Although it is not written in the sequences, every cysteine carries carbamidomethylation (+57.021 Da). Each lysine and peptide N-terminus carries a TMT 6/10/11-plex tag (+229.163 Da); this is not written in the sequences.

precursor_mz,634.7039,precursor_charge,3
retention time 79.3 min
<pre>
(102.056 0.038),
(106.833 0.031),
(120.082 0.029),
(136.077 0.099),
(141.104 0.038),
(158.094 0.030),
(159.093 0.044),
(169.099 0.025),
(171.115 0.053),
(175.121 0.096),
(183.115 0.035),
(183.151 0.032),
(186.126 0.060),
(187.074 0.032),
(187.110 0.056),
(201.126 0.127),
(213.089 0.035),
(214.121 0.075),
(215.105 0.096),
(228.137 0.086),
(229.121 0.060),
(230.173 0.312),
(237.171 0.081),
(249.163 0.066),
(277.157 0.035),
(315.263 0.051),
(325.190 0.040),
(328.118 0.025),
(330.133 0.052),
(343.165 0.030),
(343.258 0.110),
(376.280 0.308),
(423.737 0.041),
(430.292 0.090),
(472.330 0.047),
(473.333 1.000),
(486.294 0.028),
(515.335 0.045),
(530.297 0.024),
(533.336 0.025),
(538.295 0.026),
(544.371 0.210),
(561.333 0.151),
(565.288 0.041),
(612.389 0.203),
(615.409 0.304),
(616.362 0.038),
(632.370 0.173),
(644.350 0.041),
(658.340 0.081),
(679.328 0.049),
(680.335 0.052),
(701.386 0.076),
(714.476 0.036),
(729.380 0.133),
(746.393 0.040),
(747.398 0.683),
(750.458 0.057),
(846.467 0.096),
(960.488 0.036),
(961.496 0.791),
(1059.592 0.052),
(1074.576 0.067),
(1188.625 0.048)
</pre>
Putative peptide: ISMADVDLNVAAPK - 99%
Precursor mass error: +10.6 ppm | Cleavages seen: 13 of 13 | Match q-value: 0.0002 | Protein match: AHNAK nucleoprotein (Ahnak, E9Q616) | Protein positions: 575-588 | Neutral mass: 1901.090 Da | Order taken from the database: none
Ion assignments:
ion	m/z
AP-28 internal	141.10
AP internal	169.10
VA internal	171.12
NV-28 internal	186.13
AD internal	187.07
DV-28 internal	187.11
DL-28 internal	201.13
NV internal	214.12
DV internal	215.11
LN internal	228.14
DL internal	229.12
cleaved tag	230.17
y2(2+)	237.17
a1	315.26
DVD internal	330.13
DLN internal	343.17
b1	343.26
y1	376.28
b2	430.29
y2	473.33
a3	533.34
y3	544.37
b3	561.33
y4	615.41
b4	632.37
y5	714.48
b5-18	729.38
b5	747.40
b6	846.47
b7	961.50
b8	1074.58
b9	1188.63

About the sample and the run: Sample details: organism: Mus musculus; material: skin; treatment: vehicle (propylene glycol, ethanol, water); time: 1 week; fraction: 4. enzyme=trypsin. MS/MS on Q Exactive, fragmentation by HCD.